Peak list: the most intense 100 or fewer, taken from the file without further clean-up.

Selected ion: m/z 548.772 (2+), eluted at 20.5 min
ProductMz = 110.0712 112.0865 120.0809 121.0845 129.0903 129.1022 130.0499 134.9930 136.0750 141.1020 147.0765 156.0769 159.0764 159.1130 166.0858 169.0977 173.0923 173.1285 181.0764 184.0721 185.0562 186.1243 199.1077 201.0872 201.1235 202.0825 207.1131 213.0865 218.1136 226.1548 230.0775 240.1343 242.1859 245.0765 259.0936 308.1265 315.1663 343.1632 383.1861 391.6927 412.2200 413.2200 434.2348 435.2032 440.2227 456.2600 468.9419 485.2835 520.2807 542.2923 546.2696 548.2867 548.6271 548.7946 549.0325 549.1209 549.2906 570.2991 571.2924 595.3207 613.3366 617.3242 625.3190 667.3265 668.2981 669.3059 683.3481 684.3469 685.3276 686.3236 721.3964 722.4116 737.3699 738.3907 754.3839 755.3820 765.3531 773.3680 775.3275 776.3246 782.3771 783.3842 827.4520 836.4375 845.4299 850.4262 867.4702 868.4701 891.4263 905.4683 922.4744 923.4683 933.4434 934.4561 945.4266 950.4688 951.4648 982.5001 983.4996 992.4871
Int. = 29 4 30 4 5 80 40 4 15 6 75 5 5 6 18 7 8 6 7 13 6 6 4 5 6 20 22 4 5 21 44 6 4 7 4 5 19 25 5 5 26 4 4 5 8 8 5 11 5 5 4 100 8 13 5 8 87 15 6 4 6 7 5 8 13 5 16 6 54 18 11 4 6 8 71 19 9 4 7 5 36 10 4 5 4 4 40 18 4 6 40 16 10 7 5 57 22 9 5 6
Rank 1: NDLARDPPAQ (firm)
Modifications: none; Explained intensity: 51%; Bond coverage: 9 of 9; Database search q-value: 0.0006; Protein: Ubiquitin-conjugating enzyme E2 D2 (UBE2D2, P62837); Position in protein: 11-20; Measured neutral mass: 1095.529 Da
Marked peaks: 147.0765 y1 | 754.3839 y7 | 950.4688 b9 | 685.3276 b6 | 230.0775 b2 | 867.4702 y8 | 922.4744 a9 | 130.0499 y1-17 | 782.3771 b7 | 412.2200 y4 | 343.1632 b3 | 951.4648 b9 13C | 202.0825 a2 | 755.3820 y7 13C | 315.1663 y3 | 868.4701 y8 13C | 683.3481 y6 | 570.2991 b5 | 668.2981 b6-17 | 783.3842 b7 13C | 933.4434 b9-17 | 982.5001 y9 | 765.3531 b7-17 | 440.2227 b8^2 | 456.2600 internal DLAR | 169.0977 internal PA | 684.3469 y6 13C | 141.1020 internal PA-28 | 983.4996 y9 13C | 218.1136 y2 | 391.6927 b7^2 | 669.3059 b6-17 13C | 201.0872 y2-17 | 213.0865 internal DP | 112.0865 imm(R-17) | 434.2348 y8^2 | 413.2200 y4 13C

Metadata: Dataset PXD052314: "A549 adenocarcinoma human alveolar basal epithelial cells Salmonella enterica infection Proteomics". Species in the dataset: Escherichia coli and Homo sapiens. Sample details: strain: A549; material: cells. Proteolytic digestion was not part of the sample preparation. Run on Orbitrap Exploris 480, fragmented with HCD.